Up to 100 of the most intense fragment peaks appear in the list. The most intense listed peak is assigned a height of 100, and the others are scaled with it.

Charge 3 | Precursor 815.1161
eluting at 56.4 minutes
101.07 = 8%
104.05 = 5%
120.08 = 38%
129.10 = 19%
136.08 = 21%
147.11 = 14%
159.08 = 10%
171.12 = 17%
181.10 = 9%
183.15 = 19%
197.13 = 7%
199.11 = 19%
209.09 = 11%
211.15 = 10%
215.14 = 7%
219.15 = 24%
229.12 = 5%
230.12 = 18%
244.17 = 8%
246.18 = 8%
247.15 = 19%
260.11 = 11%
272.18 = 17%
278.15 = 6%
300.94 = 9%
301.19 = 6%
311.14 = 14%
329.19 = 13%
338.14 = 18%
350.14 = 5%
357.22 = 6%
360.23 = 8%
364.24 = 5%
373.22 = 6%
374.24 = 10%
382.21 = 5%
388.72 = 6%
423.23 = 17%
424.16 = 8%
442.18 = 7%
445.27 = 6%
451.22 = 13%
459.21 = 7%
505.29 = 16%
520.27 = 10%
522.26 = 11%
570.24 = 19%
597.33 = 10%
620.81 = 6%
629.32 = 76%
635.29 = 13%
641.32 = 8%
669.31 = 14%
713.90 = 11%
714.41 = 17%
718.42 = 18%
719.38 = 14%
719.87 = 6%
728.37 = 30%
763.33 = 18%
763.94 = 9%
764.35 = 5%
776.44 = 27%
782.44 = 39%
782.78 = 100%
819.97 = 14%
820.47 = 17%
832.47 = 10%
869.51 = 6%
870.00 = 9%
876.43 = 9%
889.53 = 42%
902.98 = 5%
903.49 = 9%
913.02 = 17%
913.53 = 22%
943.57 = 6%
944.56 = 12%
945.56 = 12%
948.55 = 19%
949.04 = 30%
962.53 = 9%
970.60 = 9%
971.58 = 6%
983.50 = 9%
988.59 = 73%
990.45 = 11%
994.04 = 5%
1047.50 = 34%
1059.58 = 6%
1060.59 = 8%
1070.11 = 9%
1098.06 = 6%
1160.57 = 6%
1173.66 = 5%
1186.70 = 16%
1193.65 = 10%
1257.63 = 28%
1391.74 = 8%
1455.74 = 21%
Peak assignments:
m/z 272.18: y2 +PR
m/z 373.22: y3 +T
m/z 635.29: y5 +DM[Oxidation]
m/z 876.43: y7 +LQ
m/z 1047.50: y9 +GN
m/z 1160.57: y10 +I
m/z 1257.63: y11 +P
m/z 629.32: y11^2
m/z 1455.74: y13 +PT
m/z 728.37: y13^2
m/z 776.44: b7
m/z 388.72: b7^2
m/z 889.53: b8 +L
m/z 445.27: b8^2
m/z 988.59: b9 +V
m/z 1186.70: b11 +PT
m/z 962.53: b18^2
m/z 983.50: y9-64
m/z 620.81: y11-17^2
m/z 1391.74: y13-64
m/z 719.38: y13-18^2
m/z 719.87: y13-17^2
m/z 970.60: b9-18
m/z 971.58: b9-17
m/z 718.42: b14-18^2
m/z 832.47: b16-17^2
m/z 360.23: int FLV
m/z 382.21: int PIGN
m/z 101.07: imm(Q)
m/z 104.05: imm(M)
m/z 120.08: imm(F)
ID: KQTGTLFLVPTPIGNLQDM[Oxidation]TPR (99%)
Modified residues: oxidation on M19 | Formula: C108H179N29O33S | Precursor mass error: +13.2 ppm | Matched intensity: 38% | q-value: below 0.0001 | Neutral mass: 2442.326 Da

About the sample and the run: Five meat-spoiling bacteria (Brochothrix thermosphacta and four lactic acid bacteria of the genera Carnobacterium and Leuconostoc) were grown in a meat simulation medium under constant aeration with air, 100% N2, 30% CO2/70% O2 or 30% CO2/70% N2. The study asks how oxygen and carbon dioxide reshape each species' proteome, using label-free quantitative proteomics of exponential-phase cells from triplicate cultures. Digestion protease: trypsin. Fragmentation was carried out by HCD, with Q Exactive HF-X as the instrument.